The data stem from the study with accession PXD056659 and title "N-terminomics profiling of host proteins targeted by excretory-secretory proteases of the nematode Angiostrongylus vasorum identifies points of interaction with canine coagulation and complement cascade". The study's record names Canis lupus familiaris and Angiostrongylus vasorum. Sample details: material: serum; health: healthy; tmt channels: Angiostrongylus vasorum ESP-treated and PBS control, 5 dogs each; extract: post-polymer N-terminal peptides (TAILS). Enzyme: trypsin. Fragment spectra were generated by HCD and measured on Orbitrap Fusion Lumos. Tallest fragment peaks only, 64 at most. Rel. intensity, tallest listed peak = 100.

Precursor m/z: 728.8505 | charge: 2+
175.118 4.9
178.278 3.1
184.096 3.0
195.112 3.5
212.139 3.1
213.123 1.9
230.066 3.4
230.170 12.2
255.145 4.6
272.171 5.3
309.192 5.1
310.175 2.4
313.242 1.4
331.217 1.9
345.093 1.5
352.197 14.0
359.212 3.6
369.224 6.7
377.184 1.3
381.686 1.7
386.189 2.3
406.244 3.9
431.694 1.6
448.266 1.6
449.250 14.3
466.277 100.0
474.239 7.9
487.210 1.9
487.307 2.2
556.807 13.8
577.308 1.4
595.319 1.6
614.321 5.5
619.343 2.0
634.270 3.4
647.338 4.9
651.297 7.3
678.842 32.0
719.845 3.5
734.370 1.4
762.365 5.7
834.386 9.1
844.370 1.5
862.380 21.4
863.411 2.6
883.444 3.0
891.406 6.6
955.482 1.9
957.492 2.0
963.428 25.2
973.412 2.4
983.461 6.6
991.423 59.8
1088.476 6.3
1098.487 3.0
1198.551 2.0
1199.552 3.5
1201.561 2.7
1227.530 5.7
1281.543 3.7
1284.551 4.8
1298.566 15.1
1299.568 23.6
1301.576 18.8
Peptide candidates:
1. (tmt)-EDC(cam)K(succ)EPPPR (90%)
Elemental formula: C58[13C]4H98N15[15N]O22S
Calculated monoisotopic mass: 1455.6867 Da
Bonds covered: 8 of 8
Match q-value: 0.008
Source protein: Complement factor H (CFH, A0A8C0S2A6)
Protein positions: 19-27
Order not shown by the fragments: none
Labelled peaks:
175.118 4.9 y1
178.278 3.1 unknown
184.096 3.0 unknown
195.112 3.5 PP internal
212.139 3.1 unknown
213.123 1.9 unknown
230.066 3.4 unknown
230.170 12.2 intact tag
255.145 4.6 y2-NH3
272.171 5.3 y2
309.192 5.1 unknown
310.175 2.4 unknown
313.242 1.4 unknown
331.217 1.9 a1
345.093 1.5 unknown
352.197 14.0 y3-NH3
359.212 3.6 b1
369.224 6.7 y3
377.184 1.3 unknown
381.686 1.7 unknown
386.189 2.3 unknown
406.244 3.9 unknown
431.694 1.6 b4^2+
448.266 1.6 y4-H2O
449.250 14.3 y4-NH3
466.277 100.0 y4
474.239 7.9 b2
487.210 1.9 b5-H2O^2+
487.307 2.2 unknown
556.807 13.8 unknown
577.308 1.4 y5-H2O
595.319 1.6 y5
614.321 5.5 unknown
619.343 2.0 unknown
634.270 3.4 b3
647.338 4.9 unknown
651.297 7.3 unknown
678.842 32.0 unknown
719.845 3.5 parent-H2O^2+
734.370 1.4 unknown
762.365 5.7 unknown
834.386 9.1 a4
844.370 1.5 b4-H2O
862.380 21.4 b4
863.411 2.6 unknown
883.444 3.0 unknown
891.406 6.6 unknown
955.482 1.9 unknown
957.492 2.0 unknown
963.428 25.2 a5
973.412 2.4 b5-H2O
983.461 6.6 y7
991.423 59.8 b5
1088.476 6.3 b6
1098.487 3.0 y8
1198.551 2.0 unknown
1199.552 3.5 unknown
1201.561 2.7 unknown
1227.530 5.7 unknown
1281.543 3.7 unknown
1284.551 4.8 unknown
1298.566 15.1 unknown
1299.568 23.6 unknown
1301.576 18.8 unknown